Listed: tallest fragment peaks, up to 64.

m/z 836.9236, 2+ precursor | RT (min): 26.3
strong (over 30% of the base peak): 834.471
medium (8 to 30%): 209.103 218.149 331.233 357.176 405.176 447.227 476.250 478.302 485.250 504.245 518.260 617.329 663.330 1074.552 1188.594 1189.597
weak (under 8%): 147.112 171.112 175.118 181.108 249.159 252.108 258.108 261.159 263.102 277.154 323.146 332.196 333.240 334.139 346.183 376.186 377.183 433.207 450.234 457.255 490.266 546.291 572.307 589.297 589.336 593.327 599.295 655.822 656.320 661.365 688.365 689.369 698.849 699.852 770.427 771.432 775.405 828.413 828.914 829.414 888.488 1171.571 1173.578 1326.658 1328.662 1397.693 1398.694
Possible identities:
1. YLAHNGEINTITGNR | high
Mods: none
Molecular formula: C71H113N23O24
Mass error: -0.1 ppm
Cleavages seen: 11 of 14
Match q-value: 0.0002
Protein's organism: Escherichia coli
Observed mass: 1671.833 Da
Order taken from the database: Y1-L2, T10-I11, G13-N14
Interpreted peaks:
175.118	y1
249.159	a2
277.154	b2
323.146	int(AHN)
346.183	y3
357.176	int(EIN)
447.227	y4
457.255	a4
485.250	b4
599.295	b5
655.822	b12-NH3 2+
656.320	b6
661.365	y6
663.330	y12 2+
698.849	y13 2+
775.405	y7
828.413	prec-NH3 2+
828.914	prec-NH3 2+ 13C
829.414	prec-NH3 2+ 13C2
888.488	y8
1074.552	y10
1171.571	y11-NH3
1188.594	y11
1189.597	y11 13C

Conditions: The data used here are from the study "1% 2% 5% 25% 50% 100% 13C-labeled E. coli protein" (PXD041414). The sample under study is from Escherichia coli. Sample details: material: cells; medium: M9 minimal medium with glucose; extract: TCA-acetone protein extract, FASP tryptic digest; treatment: 13C-glucose labelling; dose: 5% 13C atom abundance. The digestion used trypsin. Note that the data were acquired on Orbitrap Fusion with HCD fragmentation.